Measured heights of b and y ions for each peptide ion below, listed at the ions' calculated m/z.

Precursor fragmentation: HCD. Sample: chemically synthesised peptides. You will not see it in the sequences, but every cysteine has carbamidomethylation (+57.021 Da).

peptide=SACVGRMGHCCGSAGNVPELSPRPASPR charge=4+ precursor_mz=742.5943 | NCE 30
159.076, 23 (b2)
175.119, 24 (y1)
319.107, 30 (b3)
478.713, 13 (b9^2+)
490.785, 38 (y9^2+)
527.294, 9 (y5)
558.728, 18 (b10^2+)
603.833, 88 (y11^2+)
620.257, 8 (b18^3+)
631.298, 13 (b6)
638.744, 10 (b11^2+)
653.367, 25 (y12^2+)
667.254, 13 (b12^2+)
710.389, 30 (y13^2+)
710.771, 10 (b13^2+)
717.006, 8 (y20^3+)
736.013, 12 (y21^3+)
738.900, 75 (y14^2+)
746.289, 10 (b14^2+)
762.327, 9 (b22^3+)
762.339, 9 (b7)
774.418, 71 (y15^2+)
779.693, 11 (y22^3+)
817.934, 43 (y16^2+)
819.360, 16 (b8)
831.821, 20 (b16^2+)
846.445, 100 (y17^2+)
850.734, 71 (y24^3+)
881.355, 16 (b17^2+)
883.757, 48 (y25^3+)
926.460, 82 (y18^2+)
931.753, 10 (b27^3+)
937.100, 53 (y26^3+)
956.419, 45 (b9)
994.403, 8 (b19^2+)
1006.475, 45 (y19^2+)

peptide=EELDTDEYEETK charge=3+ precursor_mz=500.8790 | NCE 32
147.113, 33 (y1)
248.160, 72 (y2)
259.092, 24 (b2)
335.158, 16 (y5^2+)
372.177, 4 (b3)
377.203, 30 (y3)
457.193, 9 (y7^2+)
506.246, 100 (y4)
669.309, 81 (y5)
798.352, 23 (y6)
913.379, 6 (y7)

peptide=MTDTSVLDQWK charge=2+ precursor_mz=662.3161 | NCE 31
147.113, 11 (y1)
233.095, 52 (b2)
333.192, 34 (y2)
348.122, 20 (b3)
449.170, 11 (b4)
461.251, 29 (y3)
536.202, 2 (b5)
576.278, 53 (y4)
635.271, 3 (b6)
689.362, 85 (y5)
788.430, 53 (y6)
875.462, 76 (y7)
976.510, 58 (y8)
1091.537, 100 (y9)
1192.584, 49 (y10)

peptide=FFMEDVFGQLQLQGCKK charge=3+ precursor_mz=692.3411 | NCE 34
147.113, 100 (y1)
295.144, 85 (b2)
492.260, 67 (y4)
580.316, 27 (y10^2+)
620.318, 44 (y5)
653.850, 28 (y11^2+)
703.385, 31 (y12^2+)
733.403, 29 (y6)
760.898, 50 (y13^2+)
825.419, 50 (y14^2+)
861.461, 33 (y7)
890.940, 85 (y15^2+)
974.545, 31 (y8)
1159.625, 63 (y10)
1306.694, 37 (y11)

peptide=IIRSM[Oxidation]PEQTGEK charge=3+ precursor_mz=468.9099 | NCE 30
147.113, 21 (y1)
192.142, 1 (b3^2+)
217.616, 1 (y4^2+)
227.175, 7 (b2)
235.658, 3 (b4^2+)
276.155, 5 (y2)
309.176, 24 (b5^2+)
333.177, 16 (y3)
357.702, 5 (b6^2+)
383.277, 6 (b3)
394.693, 26 (y7^2+)
422.223, 8 (b7^2+)
434.225, 27 (y4)
470.309, 10 (b4)
486.253, 3 (b8^2+)
536.776, 1 (b9^2+)
562.283, 30 (y5)
589.777, 64 (y10^2+)
617.344, 53 (b5)
629.808, 1 (b11^2+)
646.319, 100 (y11^2+)
691.326, 9 (y6)
788.378, 29 (y7)
843.439, 3 (b7)
971.498, 1 (b8)
1022.446, 1 (y9)

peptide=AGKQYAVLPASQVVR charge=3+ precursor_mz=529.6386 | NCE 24
129.066, 1 (b2)
175.119, 2 (y1)
251.161, 1 (y4^2+)
257.161, 1 (b3)
274.187, 1 (y2)
274.645, 1 (b5^2+)
294.677, 1 (y5^2+)
310.164, 4 (b6^2+)
330.195, 1 (y6^2+)
359.698, 11 (b7^2+)
373.256, 2 (y3)
378.722, 100 (y7^2+)
385.219, 1 (b4)
416.240, 10 (b8^2+)
435.264, 13 (y8^2+)
464.766, 2 (b9^2+)
500.285, 1 (b10^2+)
501.314, 2 (y4)
543.801, 1 (b11^2+)
548.283, 1 (b5)
588.346, 7 (y5)
607.830, 1 (b12^2+)
619.320, 7 (b6)
657.364, 1 (b13^2+)
659.383, 5 (y6)
718.388, 29 (b7)
756.436, 56 (y7)
758.436, 2 (y14^2+)
831.472, 14 (b8)
869.520, 2 (y8)
968.589, 1 (y9)
999.562, 1 (b10)

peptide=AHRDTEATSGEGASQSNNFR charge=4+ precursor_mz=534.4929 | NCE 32
175.119, 11 (y1)
209.103, 3 (b2)
322.187, 10 (y2)
355.664, 10 (b6^2+)
391.183, 18 (b7^2+)
404.846, 5 (b12^3+)
426.702, 5 (y7^2+)
436.230, 14 (y3)
441.707, 20 (b8^2+)
457.536, 6 (b14^3+)
485.223, 11 (b9^2+)
513.734, 20 (b10^2+)
529.233, 7 (b16^3+)
550.273, 31 (y4)
578.255, 35 (b11^2+)
581.279, 3 (b5)
606.766, 88 (b12^2+)
637.305, 100 (y5)
642.284, 33 (b13^2+)
677.803, 4 (y13^2+)
685.800, 7 (b14^2+)
710.322, 12 (b6)
765.364, 26 (y6)
781.359, 14 (b7)
793.346, 4 (b16^2+)
852.396, 26 (y7)
882.406, 15 (b8)
923.433, 4 (y8)
969.438, 7 (b9)
1026.460, 8 (b10)

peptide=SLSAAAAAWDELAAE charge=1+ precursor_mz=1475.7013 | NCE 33
201.123, 35 (b2)
430.230, 46 (b5)
501.267, 70 (b6)
572.304, 100 (b7)
643.341, 67 (b8)
1073.490, 38 (b11)

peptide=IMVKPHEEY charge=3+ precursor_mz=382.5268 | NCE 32
182.081, 100 (y1)
245.132, 15 (b2)
418.228, 4 (b7^2+)
577.225, 36 (y4)
674.278, 57 (y5)
802.373, 28 (y6)
901.441, 6 (y7)

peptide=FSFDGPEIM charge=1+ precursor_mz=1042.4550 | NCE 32
150.058, 18 (y1)
235.108, 55 (b2)
263.142, 48 (y2)
382.176, 5 (b3)
392.185, 4 (y3)
489.238, 100 (y4)
497.203, 30 (b4)
554.225, 18 (b5)
651.277, 8 (b6)
661.286, 5 (y6)
780.320, 48 (b7)
808.355, 8 (y7)
893.404, 15 (b8)

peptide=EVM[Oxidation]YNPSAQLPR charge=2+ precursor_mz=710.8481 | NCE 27
175.119, 1 (y1)
229.118, 3 (b2)
272.172, 16 (y2)
376.154, 14 (b3)
384.722, 2 (y7^2+)
385.256, 6 (y3)
441.743, 1 (y8^2+)
513.314, 5 (y4)
523.275, 1 (y9^2+)
539.217, 2 (b4)
584.352, 5 (y5)
596.793, 5 (y10^2+)
646.327, 1 (y11^2+)
653.260, 4 (b5)
671.383, 4 (y6)
750.313, 1 (b6)
768.436, 100 (y7)
882.479, 24 (y8)
908.382, 1 (b8)
1036.440, 1 (b9)
1045.542, 19 (y9)
1149.525, 1 (b10)
1192.578, 3 (y10)
1246.577, 1 (b11)

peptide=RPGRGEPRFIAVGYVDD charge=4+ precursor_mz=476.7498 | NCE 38
134.045, 73 (y1)
249.072, 57 (y2)
254.161, 3 (b2)
302.839, 2 (b8^3+)
327.178, 12 (b6^2+)
351.862, 3 (b9^3+)
389.556, 5 (b10^3+)
413.235, 25 (b11^3+)
446.258, 14 (b12^3+)
465.265, 67 (b13^3+)
519.620, 14 (b14^3+)
590.985, 6 (b16^3+)
619.349, 21 (b11^2+)
653.348, 5 (b6)
668.883, 10 (b12^2+)
697.394, 100 (b13^2+)
778.926, 18 (b14^2+)

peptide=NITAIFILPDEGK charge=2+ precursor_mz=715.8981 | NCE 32
147.113, 4 (y1)
204.134, 15 (y2)
228.134, 32 (b2)
329.182, 10 (b3)
333.177, 12 (y3)
400.219, 12 (b4)
448.204, 5 (y4)
513.303, 6 (b5)
545.257, 100 (y5)
658.341, 36 (y6)
660.372, 5 (b6)
771.425, 19 (y7)
773.456, 2 (b7)
918.493, 43 (y8)
1031.577, 19 (y9)
1102.614, 11 (y10)
1203.662, 23 (y11)